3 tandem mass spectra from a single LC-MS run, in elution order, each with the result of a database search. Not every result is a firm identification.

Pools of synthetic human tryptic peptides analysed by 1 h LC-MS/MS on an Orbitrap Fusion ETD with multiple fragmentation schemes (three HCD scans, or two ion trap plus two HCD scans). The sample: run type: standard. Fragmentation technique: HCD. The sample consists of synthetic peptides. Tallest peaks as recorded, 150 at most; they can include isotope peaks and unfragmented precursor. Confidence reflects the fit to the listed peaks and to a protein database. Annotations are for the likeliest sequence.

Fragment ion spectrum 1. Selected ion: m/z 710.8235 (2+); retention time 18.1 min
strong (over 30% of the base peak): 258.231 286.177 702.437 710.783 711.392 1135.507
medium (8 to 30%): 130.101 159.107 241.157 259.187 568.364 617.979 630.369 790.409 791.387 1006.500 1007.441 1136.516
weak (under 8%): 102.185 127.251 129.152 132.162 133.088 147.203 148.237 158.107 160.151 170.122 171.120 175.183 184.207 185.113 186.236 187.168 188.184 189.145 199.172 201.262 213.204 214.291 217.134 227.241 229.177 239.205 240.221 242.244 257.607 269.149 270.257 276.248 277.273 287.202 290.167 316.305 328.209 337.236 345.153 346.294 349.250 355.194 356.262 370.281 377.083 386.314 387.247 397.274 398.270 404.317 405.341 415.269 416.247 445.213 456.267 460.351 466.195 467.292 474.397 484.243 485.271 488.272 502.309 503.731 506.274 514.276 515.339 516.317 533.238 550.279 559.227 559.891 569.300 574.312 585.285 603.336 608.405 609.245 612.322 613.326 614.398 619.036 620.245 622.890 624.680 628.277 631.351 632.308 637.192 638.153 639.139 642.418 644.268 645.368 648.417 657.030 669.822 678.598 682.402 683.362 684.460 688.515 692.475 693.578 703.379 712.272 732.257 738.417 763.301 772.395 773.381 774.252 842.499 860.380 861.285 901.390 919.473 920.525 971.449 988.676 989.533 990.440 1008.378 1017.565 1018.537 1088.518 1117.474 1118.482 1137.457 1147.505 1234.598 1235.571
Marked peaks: 503.731 [y8++], 1135.507 [y9+], 613.326 [y5-NH3+], 1117.474 [y9-H2O+], 1118.482 [y9-H2O+ 13C], 1136.516 [y9+ 13C]
First choice: WVESEC(+57.02)PEKEK (about even, 60%)

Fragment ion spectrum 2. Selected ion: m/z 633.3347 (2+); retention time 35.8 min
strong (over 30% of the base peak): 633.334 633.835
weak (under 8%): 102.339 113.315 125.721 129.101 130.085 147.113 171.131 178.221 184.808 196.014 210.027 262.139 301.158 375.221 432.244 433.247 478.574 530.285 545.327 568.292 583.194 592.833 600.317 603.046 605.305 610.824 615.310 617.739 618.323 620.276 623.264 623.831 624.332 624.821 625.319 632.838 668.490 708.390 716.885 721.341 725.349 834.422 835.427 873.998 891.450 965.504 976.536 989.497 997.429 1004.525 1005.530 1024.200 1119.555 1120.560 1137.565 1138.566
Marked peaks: 147.113 [y1+], 262.139 [y2+], 375.221 [y3+], 432.244 [y4+], 545.327 [y5+], 708.390 [y6+], 965.504 [y8+], 301.158 [b3+], 721.341 [b6+], 834.422 [b7+], 891.450 [b8+], 1004.525 [b9+], 1119.555 [b10+], 129.101 [y1-H2O+], 130.085 [y1-NH3+], 976.536 [a9+], 624.332 [precursor-H2O++], 624.821 [precursor-NH3++], 633.334 [precursor++], 433.247 [y4+ 13C], 625.319 [precursor-NH3++ 13C], 633.835 [precursor++ 13C], 835.427 [b7+ 13C], 1005.530 [b9+ 13C], 1120.560 [b10+ 13C]
First choice: SGRAWYLGLDK (almost certain, 99%)
Chemical formula: C58H88N16O16; Precursor mass error: -1.2 ppm; Matched intensity: 96%; Stretches of unproven order: S1-R3, A4-W5

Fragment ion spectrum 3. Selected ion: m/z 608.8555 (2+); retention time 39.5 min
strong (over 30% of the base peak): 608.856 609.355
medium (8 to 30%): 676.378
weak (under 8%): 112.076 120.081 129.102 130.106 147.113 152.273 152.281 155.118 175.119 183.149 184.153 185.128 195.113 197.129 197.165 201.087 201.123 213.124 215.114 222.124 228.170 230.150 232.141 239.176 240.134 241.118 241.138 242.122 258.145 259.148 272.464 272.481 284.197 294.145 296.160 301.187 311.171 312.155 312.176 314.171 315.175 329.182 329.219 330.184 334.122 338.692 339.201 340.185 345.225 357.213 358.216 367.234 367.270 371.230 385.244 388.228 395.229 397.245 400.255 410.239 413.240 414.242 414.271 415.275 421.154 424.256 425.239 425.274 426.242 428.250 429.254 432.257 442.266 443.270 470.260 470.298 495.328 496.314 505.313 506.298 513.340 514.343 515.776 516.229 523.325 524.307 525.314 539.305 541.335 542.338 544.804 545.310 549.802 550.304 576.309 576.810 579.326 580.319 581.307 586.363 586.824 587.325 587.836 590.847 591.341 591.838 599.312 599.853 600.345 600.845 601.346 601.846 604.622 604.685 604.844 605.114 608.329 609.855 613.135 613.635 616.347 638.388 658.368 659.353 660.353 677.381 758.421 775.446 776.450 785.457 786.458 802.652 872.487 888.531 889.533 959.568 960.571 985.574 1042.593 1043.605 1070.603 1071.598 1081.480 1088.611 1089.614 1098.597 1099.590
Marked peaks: 175.119 [y1+], 232.141 [y2+], 345.225 [y3+], 432.257 [y4+], 579.326 [y5+], 676.378 [y6+], 338.692 [y6++], 775.446 [y7+], 388.228 [y7++], 888.531 [y8+], 959.568 [y9+], 1088.611 [y10+], 544.804 [y10++], 258.145 [b2+], 329.182 [b3+], 442.266 [b4+], 541.335 [b5+], 638.388 [b6+], 785.457 [b7+], 872.487 [b8+], 985.574 [b9+], 1042.593 [b10+], 215.114 [y2-NH3+], 658.368 [y6-H2O+], 659.353 [y6-NH3+], 758.421 [y7-NH3+], 1070.603 [y10-H2O+], 240.134 [b2-H2O+], 241.118 [b2-NH3+], 311.171 [b3-H2O+], 312.155 [b3-NH3+], 424.256 [b4-H2O+], 425.239 [b4-NH3+], 523.325 [b5-H2O+], 524.307 [b5-NH3+], 230.150 [a2+], 301.187 [a3+], 414.271 [a4+], 513.340 [a5+], 599.853 [precursor-H2O++], 600.345 [precursor-NH3++], 608.856 [precursor++], 185.128 [int(AL)], 197.129 [int(VP)], 201.087 [int(EA)], 201.123 [int(SL)], 284.197 [int(ALV)], 296.160 [int(EAL-H2O)], 314.171 [int(EAL)], 413.240 [int(EALV)], 120.081 [immonium F], 241.138 [b2-H2O+ 13C], 242.122 [b2-NH3+ 13C], 259.148 [b2+ 13C], 312.176 [b3-H2O+ 13C], 315.175 [int(EAL) 13C], 330.184 [b3+ 13C], 414.242 [int(EALV) 13C], 415.275 [a4+ 13C], 426.242 [b4-NH3+ 13C], 443.270 [b4+ 13C], 514.343 [a5+ 13C], 525.314 [b5-NH3+ 13C], 542.338 [b5+ 13C], 545.310 [y10++ 13C], 600.845 [precursor-NH3++ 13C], 601.346 [precursor-NH3++ 13C2], 601.846 [precursor-NH3++ 13C3], 609.355 [precursor++ 13C], 609.855 [precursor++ 13C2], 660.353 [y6-NH3+ 13C], 677.381 [y6+ 13C], 776.450 [y7+ 13C], 786.458 [b7+ 13C], 889.533 [y8+ 13C], 960.571 [y9+ 13C], 1043.605 [b10+ 13C], 1071.598 [y10-H2O+ 13C], 1089.614 [y10+ 13C]
First choice: KEALVPFSLGR (almost certain, 99%)
Chemical formula: C56H93N15O15; Precursor mass error: -0.9 ppm; Matched intensity: 96%; Stretches of unproven order: none